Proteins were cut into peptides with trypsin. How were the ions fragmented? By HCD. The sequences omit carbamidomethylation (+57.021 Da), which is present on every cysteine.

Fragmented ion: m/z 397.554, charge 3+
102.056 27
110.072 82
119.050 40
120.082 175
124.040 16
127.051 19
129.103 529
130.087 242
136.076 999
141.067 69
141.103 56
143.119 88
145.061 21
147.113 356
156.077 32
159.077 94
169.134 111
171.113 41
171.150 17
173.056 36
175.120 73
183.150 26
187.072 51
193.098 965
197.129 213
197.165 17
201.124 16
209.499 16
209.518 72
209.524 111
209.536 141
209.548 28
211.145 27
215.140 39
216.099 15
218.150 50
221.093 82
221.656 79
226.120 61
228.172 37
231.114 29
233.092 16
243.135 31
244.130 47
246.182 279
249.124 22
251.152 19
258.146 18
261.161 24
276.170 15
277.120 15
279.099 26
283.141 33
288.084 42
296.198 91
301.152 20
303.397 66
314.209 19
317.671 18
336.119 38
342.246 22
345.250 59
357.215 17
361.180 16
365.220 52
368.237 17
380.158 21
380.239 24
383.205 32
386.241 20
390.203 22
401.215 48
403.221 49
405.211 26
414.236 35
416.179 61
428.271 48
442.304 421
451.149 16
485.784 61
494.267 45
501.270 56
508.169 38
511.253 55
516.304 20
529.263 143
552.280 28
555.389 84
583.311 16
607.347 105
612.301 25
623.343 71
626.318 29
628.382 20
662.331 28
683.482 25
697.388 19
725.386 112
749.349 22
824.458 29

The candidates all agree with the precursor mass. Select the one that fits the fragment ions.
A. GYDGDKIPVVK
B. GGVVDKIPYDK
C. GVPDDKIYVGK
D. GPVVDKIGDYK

Answer: A

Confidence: 99%
Fragment annotation:
| m/z | ion |
|---|---|
| 147.113 | y1 +K |
| 246.182 | y2 +V |
| 345.250 | y3 +V |
| 442.304 | y4 +P |
| 221.656 | y4 2+ |
| 555.389 | y5 +I |
| 683.482 | y6 +K |
| 342.246 | y6 2+ |
| 428.271 | y8 2+ +GD |
| 485.784 | y9 2+ +D |
| 221.093 | b2 +GY |
| 336.119 | b3 +D |
| 508.169 | b5 +GD |
| 749.349 | b7 +KI |
| 129.103 | y1-H2O |
| 130.087 | y1-NH3 |
| 228.172 | y2-H2O |
| 193.098 | a2 |
| 145.061 | internal DG-CO |
| 169.134 | internal PV-CO |
| 173.056 | internal DG |
| 183.150 | internal IP-CO |
| 197.129 | internal PV |
| 211.145 | internal IP |
| 244.130 | internal DK |
| 279.099 | internal YD |
| 288.084 | internal DGD |
| 296.198 | internal PVV |
| 301.152 | internal GDK |
| 357.215 | internal DKI |
| 414.236 | internal GDKI |
| 416.179 | internal DGDK |
| 451.149 | internal YDGD |
| 136.076 | imm(Y) |